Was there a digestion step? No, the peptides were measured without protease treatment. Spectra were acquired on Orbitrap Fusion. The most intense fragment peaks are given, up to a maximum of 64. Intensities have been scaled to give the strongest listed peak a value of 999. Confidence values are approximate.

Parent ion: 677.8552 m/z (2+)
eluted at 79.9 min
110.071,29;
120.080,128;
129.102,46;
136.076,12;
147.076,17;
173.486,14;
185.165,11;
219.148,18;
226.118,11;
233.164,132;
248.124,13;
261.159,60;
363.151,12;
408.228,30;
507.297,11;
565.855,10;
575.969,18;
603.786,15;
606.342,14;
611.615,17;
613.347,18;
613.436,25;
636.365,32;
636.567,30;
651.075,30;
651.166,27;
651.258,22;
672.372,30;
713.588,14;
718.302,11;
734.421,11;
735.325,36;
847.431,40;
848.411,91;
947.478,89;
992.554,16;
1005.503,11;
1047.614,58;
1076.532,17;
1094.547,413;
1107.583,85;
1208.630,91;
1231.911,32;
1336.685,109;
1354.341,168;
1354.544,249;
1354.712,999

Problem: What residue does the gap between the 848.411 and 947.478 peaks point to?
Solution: Here the gap is 99.067, a match for valine (V) with its residue mass of 99.068.

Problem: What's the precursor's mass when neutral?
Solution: Multiplying (m/z − 1.00728) by 2 gives a neutral mass of 1353.696 Da.

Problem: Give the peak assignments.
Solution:
- 120.08: imm F
- 147.08: y2
- 233.16: a2
- 248.12: y3
- 261.16: b2
- 363.15: y4
- 408.23: b3
- 507.30: b4
- 718.30: y7-NH3
- 735.33: y7
- 848.41: y8
- 947.48: y9
- 992.55: b8
- 1076.53: y10-H2O
- 1094.55: y10
- 1107.58: b9
- 1208.63: b10

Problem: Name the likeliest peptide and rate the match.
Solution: FIFVLRDTDTGA
Confidence in the match: 99%

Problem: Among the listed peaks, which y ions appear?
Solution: y2, y3, y4, y7, y8, y9 and y10.

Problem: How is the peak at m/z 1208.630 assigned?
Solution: The signal at m/z 1208.630 is annotated b10: the first 10 residues (FIFVLRDTDT), charge 1+.

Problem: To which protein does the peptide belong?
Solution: Pigment epithelium-derived factor (SERPINF1, P36955), residues 394 to 405; the same sequence is also encoded elsewhere (other genes: 1).

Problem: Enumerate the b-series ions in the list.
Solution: b2, b3, b4, b8, b9 and b10.